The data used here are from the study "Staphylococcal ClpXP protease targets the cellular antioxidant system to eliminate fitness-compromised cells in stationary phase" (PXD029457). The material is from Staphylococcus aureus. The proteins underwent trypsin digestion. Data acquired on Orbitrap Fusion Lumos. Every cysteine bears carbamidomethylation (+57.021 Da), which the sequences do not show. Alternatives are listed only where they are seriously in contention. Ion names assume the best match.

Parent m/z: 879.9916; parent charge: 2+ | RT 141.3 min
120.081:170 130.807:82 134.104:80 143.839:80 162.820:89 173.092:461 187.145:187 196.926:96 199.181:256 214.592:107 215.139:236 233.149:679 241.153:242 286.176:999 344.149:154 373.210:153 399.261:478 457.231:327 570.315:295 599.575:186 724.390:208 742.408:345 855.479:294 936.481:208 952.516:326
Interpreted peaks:
ion	m/z
y2	233.149
b2	173.092
b3	286.176
b4	399.261
b8	855.479
y2-H2O	215.139
b7-H2O	724.390
int(GTIT)	373.210
int(IIDD)	457.231
Peptide candidates:
#1 TAIIIDDIIDTAGTITL (confidence 0.90)
Modifications: none | Elemental formula: C78H135N17O28 | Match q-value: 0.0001 | From protein: Ribose-phosphate pyrophosphokinase (prs, P65236) | Protein positions: 223-239 | Organism: Staphylococcus aureus | Precursor neutral mass: 1757.969 Da